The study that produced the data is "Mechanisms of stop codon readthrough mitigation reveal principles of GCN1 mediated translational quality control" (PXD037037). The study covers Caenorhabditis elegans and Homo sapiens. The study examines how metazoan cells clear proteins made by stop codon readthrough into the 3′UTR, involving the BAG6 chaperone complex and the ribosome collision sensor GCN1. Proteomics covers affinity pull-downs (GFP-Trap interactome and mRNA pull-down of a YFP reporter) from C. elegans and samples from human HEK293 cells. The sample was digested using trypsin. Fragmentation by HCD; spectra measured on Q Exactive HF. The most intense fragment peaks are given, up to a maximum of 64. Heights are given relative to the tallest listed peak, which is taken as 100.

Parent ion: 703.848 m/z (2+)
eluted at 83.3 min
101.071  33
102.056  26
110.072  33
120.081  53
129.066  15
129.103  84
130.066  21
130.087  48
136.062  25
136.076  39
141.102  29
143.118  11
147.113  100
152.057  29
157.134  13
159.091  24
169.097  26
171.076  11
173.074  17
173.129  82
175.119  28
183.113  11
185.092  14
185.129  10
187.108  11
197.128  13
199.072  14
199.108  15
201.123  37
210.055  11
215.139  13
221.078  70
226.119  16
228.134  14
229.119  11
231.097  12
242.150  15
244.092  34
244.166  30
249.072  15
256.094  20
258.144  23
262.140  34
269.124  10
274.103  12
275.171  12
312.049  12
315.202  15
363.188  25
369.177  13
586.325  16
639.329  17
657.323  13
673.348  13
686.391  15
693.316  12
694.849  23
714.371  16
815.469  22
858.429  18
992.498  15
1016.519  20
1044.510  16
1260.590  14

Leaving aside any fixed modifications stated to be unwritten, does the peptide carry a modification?
Negative.

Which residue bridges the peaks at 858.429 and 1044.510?
The gap amounts to 186.081; the matching residue is tryptophan (W) at residue mass 186.079.

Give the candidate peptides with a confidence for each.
{"ERDSLISGWTDK": "99%"}

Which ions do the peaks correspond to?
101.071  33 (?)
102.056  26 (a1)
110.072  33 (?)
120.081  53 (?)
129.066  15 (?)
129.103  84 (y1-H2O)
130.066  21 (?)
130.087  48 (y1-NH3)
136.062  25 (?)
136.076  39 (?)
141.102  29 (?)
143.118  11 (?)
147.113  100 (y1)
152.057  29 (?)
157.134  13 (?)
159.091  24 (imm. W)
169.097  26 (?)
171.076  11 (?)
173.074  17 (?)
173.129  82 (?)
175.119  28 (?)
183.113  11 (?)
185.092  14 (?)
185.129  10 (?)
187.108  11 (?)
197.128  13 (?)
199.072  14 (?)
199.108  15 (?)
201.123  37 (?)
210.055  11 (?)
215.139  13 (?)
221.078  70 (?)
226.119  16 (?)
228.134  14 (?)
229.119  11 (?)
231.097  12 (?)
242.150  15 (?)
244.092  34 (?)
244.166  30 (?)
249.072  15 (?)
256.094  20 (?)
258.144  23 (internal-ISG)
262.140  34 (y2)
269.124  10 (b2-NH3)
274.103  12 (?)
275.171  12 (?)
312.049  12 (?)
315.202  15 (?)
363.188  25 (y3)
369.177  13 (?)
586.325  16 (?)
639.329  17 (y11++)
657.323  13 (?)
673.348  13 (?)
686.391  15 (?)
693.316  12 (y6)
694.849  23 (precursor-H2O++)
714.371  16 (b6)
815.469  22 (?)
858.429  18 (b8)
992.498  15 (?)
1016.519  20 (a9)
1044.510  16 (b9)
1260.590  14 (b11)

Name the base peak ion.
The signal at m/z 147.113 is annotated y1: the last residue (K), charge 1+.

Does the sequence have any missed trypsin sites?
Number missed: 1, directly after R2.

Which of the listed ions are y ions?
y1, y2, y3, y6 and y11.